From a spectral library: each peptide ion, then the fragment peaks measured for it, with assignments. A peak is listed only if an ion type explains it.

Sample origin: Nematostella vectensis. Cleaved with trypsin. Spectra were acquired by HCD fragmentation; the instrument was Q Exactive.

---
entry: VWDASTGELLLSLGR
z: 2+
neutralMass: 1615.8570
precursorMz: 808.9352
mz_array: [1331.715,401.181,957.576,1145.653,159.092,432.257,258.161,1058.622,286.157,545.340,175.119,1216.687,658.426,232.140,472.219]
intensity_array: [100,76,74,72,71,64,62,57,56,42,41,41,26,22,18]
assignment: ["y(13)","b(3)","y(9)","y(11)","imm W","y(4)","a(2)","y(10)","b(2)","y(5)","y(1)","y(12)","y(6)","y(2)","b(4)"]
Confidence: 99%

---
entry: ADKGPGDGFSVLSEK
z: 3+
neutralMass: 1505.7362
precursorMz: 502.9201
mz_array: [120.081,662.373,476.271,159.077,276.155,363.187,129.102,258.145,159.113,575.338,147.113,187.108,698.311,187.071,201.123,130.086,526.263,680.296,641.291,458.260,226.119,327.129,827.368,213.160,845.381,183.113,354.178,661.342,660.838,297.155,623.274]
intensity_array: [100,57,51,51,48,41,37,34,30,21,20,17,12,9,9,9,5,5,4,4,4,4,3,3,3,3,3,3,3,3,3]
assignment: ["imm F","y(6)","y(4)","a(2)","y(2)","y(3)","y(1)-H2O","y(2)-H2O","int. SV-CO","y(5)","y(1)","int. SV","b(8)","b(2)","int. LS","y(1)-NH3","b(6)","b(8)-H2O","b(7)","y(4)-H2O","b(5)-H2O^2","int. GPGD","b(9)-H2O","int. VL","b(9)","int. LS-H2O","b(4)-H2O","y(13)^2 isotope","y(13)^2","b(3)-H2O","b(7)-H2O"]
Confidence: 99%

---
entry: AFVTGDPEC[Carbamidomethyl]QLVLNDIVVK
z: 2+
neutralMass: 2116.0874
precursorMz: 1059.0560
mz_array: [1526.824,219.113,800.489,763.915,318.181,899.559,191.118,201.123,373.171,687.405,246.181,1698.879,591.279,345.250,147.113,419.230,1012.643,1300.736,573.360,515.189,628.276,573.267,458.333,227.103,1641.858,1799.921,387.132,1140.698,343.161,1429.766,1317.605,1218.550,173.129,289.095,258.144]
intensity_array: [100,92,59,44,44,36,36,35,33,31,26,24,23,23,23,21,21,19,15,15,15,14,14,13,13,13,12,12,12,10,9,9,8,8,7]
assignment: ["y(13)","b(2)","y(7)","y(13)^2","b(3)","y(8)","a(2)","int. VT","int. VTGD","y(6)","y(2)","y(15)","b(6)","y(3)","y(1)","b(4)","y(9)","y(11)","y(5)","int. PEC[Carbamidomethyl]Q","int. PEC[Carbamidomethyl]QL","b(6)-H2O","y(4)","int. PE","y(14)","y(16)","int. PEC[Carbamidomethyl]","y(10)","int. LND","y(12)","b(12)","b(11)","int. VT-CO","int. C[Carbamidomethyl]Q","int. VTG"]
Confidence: 99%

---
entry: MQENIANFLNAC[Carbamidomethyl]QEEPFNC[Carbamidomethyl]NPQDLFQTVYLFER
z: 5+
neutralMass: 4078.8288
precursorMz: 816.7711
mz_array: [727.377,927.493,564.316,341.145,451.230,826.445,1055.551,948.425,801.356,616.286,1202.630,828.436,359.171,687.313,503.191,931.393,1038.528,784.330,1037.530,547.181,588.280,454.228,304.161,820.412,1430.725,1044.479,387.151,418.137,599.254,289.096,1246.592,819.917,1184.597,1655.850,670.293,819.417,1061.517]
intensity_array: [100,35,31,28,28,25,24,23,20,19,16,15,12,12,11,10,9,9,9,8,8,8,8,7,7,7,7,6,6,6,6,6,4,4,3,3,3]
assignment: ["y(5)","y(7)","y(4)","int. PQD","y(3)","y(6)","y(8)","b(8)","b(7)","b(5)","y(9)","y(13)^2","int. PFN","b(6)","b(4)","b(8)-NH3","y(8)-NH3","b(7)-NH3","y(8)-H2O","int. C[Carbamidomethyl]QEE","a(5)","int. PQDL","y(2)","y(13)-NH3^2 isotope","y(11)","b(9)-NH3","int. QEE","int. C[Carbamidomethyl]QE","b(5)-NH3","int. C[Carbamidomethyl]Q","b(11)","y(13)-NH3^2","y(9)-H2O","y(13)","b(6)-NH3","y(13)-H2O^2","b(9)"]
Confidence: 99%